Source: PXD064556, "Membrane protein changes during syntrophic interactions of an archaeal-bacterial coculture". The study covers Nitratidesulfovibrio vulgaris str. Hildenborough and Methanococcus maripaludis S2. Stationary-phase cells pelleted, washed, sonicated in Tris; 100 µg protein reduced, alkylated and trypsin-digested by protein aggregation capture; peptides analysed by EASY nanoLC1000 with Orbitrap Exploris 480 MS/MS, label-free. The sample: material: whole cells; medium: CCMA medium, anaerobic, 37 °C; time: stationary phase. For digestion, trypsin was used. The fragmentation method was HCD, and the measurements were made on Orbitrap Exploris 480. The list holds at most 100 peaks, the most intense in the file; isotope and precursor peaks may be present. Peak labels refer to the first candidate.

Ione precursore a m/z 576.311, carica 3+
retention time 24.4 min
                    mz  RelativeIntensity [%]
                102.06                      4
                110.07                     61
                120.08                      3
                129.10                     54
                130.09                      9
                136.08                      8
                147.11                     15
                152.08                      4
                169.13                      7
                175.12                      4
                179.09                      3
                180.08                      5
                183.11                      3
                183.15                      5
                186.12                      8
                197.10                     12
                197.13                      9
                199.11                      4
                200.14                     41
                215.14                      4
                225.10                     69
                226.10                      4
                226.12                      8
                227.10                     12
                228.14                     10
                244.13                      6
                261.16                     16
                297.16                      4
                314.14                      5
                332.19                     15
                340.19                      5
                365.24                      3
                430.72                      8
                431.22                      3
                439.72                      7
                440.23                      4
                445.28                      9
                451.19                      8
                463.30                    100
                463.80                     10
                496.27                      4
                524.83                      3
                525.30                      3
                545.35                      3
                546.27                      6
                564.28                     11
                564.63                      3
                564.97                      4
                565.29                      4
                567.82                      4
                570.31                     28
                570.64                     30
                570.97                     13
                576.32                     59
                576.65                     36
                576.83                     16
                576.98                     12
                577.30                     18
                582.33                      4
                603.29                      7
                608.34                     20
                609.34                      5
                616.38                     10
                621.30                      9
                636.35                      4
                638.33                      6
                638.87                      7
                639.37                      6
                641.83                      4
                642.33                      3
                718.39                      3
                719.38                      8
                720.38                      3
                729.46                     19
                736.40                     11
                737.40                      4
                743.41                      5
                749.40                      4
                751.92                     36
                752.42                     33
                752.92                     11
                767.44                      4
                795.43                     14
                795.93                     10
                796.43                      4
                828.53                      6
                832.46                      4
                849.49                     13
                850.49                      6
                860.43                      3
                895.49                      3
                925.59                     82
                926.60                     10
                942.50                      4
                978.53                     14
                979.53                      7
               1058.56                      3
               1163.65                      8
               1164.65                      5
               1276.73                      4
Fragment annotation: 147.11 y1, 261.16 y2, 332.19 y3, 445.28 y4, 608.34 y5, 736.40 y6, 849.49 y7, 978.53 y8, 1163.65 y10, 582.33 y10^2, 1276.73 y11, 638.87 y11^2, 751.92 y13^2, 795.43 y14^2, 225.10 b2, 451.19 b4, 226.10 b4^2, 564.28 b5, 621.30 b6, 749.40 b7, 439.72 b8^2, 496.27 b9^2, 641.83 b11^2, 129.10 y1-18, 130.09 y1-17, 244.13 y2-17, 719.38 y6-17, 832.46 y7-17, 743.41 y13-17^2, 546.27 b5-18, 603.29 b6-18, 860.43 b8-18, 430.72 b8-18^2, 197.10 a2, 570.31 precursor-18^3, 576.32 precursor^3, 186.12 internal-GK, 199.11 internal-PE-28, 227.10 internal-PE, 314.14 internal-SPE, 340.19 internal-PEI, 525.30 internal-PEIGK, 102.06 immonium E, 110.07 immonium H, 136.08 immonium Y, 431.22 b8-18^2+i, 440.23 b8^2+i, 565.29 b5+i, 570.64 precursor-18^3+i, 570.97 precursor-18^3+2i, 576.65 precursor^3+i, 576.98 precursor^3+2i, 609.34 y5+i, 639.37 y11^2+i, 642.33 b11^2+i, 720.38 y6-17+i, 737.40 y6+i, 752.42 y13^2+i, 752.92 y13^2+2i, 795.93 y14^2+i, 796.43 y14^2+2i, 850.49 y7+i, 979.53 y8+i, 1164.65 y10+i
Suggested sequence: HSPEIGKELQYLANK
Confidence: 99%
PTMs: none
Calculated monoisotopic mass: 1725.9050 Da
Share of listed intensity explained: 66%
Bonds covered: 13 of 14
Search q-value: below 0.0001
Taxon: Methanococcus maripaludis
Observed mass: 1725.911 Da
Apparently also in the isolation window: NIPVIAKLER, 2+, precursor 576.86. Ions: 175.12 y1, 228.14 b2, 616.38 y5, 729.46 y6, 828.53 y7, 925.59 y8